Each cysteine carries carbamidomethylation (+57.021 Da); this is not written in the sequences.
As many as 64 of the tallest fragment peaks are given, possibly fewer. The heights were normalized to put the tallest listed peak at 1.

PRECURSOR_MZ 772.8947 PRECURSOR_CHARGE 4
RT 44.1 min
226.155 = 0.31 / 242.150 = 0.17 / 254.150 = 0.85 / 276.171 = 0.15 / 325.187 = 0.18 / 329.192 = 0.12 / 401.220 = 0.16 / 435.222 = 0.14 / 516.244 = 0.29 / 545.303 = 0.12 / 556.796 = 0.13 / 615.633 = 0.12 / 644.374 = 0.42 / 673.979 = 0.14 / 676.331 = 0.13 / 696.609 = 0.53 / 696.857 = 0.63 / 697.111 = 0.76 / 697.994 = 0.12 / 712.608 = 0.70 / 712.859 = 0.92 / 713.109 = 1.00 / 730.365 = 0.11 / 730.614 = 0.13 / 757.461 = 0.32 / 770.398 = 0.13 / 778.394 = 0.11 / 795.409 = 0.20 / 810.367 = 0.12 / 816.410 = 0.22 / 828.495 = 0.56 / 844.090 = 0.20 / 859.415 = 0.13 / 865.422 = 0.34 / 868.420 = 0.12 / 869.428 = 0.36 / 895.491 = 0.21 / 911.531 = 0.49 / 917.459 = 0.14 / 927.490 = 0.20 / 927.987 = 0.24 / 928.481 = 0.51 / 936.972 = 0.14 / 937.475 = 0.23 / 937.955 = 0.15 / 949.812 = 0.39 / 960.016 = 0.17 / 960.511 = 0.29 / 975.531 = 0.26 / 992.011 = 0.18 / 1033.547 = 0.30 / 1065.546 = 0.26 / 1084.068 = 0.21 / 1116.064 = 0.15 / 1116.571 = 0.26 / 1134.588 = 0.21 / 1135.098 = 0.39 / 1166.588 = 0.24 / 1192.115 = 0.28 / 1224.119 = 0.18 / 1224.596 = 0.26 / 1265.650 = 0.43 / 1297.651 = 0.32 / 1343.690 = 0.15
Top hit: GLAPK(+27.99)FDTTFESARPTQTHM(+15.99)ALVQLER
How sure: 60%
Not ruled out: (+27.99)-GLAPKFDTTFESARPTQTHM(+15.99)ALVQLER (prob. 25%)
Positional isomers that this scan does not fully resolve.
Species: Homo sapiens
Precursor neutral mass: 3087.550 Da
Peak labels for the first candidate:
y12-18(2+) 712.86
y24(4+) 712.61
y7 828.50
y16(2+) iso2 928.48
y8-64 911.53
y5 644.37
y24(3+) 949.81
y20-64(2+) iso1 1135.10
y22(3+) 865.42
y22(2+) 1297.65
y6 757.46
y18-64(2+) 1033.55
y17-64(2+) iso1 960.51
internal PK(+27.99)FD 516.24
y19(2+) iso1 1116.57
y8 975.53
y18(2+) 1065.55
y16(2+) iso1 927.99
y20(2+) 1166.59
y21(3+) 816.41
y20-64(2+) 1134.59
y16-64(2+) 895.49
y19-64(2+) 1084.07
y16(2+) 927.49
internal APK(+27.99) 325.19
y21(2+) 1224.12
y17(2+) 992.01
b3 242.15
y17-64(2+) 960.02
internal PK(+27.99)F 401.22
y19(2+) 1116.06
y23(3+) 917.46
y25(4+) iso1 730.61
y13(2+) 770.40
y9(2+) 556.80
y4 545.30
y25(4+) 730.37

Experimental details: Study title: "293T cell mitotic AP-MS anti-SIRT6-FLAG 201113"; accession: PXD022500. Sample organism: Homo sapiens. Sample details: strain: HEK293T; material: cells; treatment: paclitaxel (mitotic arrest); time: mitosis; medium: DMEM with 10% fetal bovine serum; extract: anti-FLAG immunoprecipitation, in-gel digest. For digestion, trypsin was used. Precursors were fragmented using HCD; instrument: Q Exactive HF.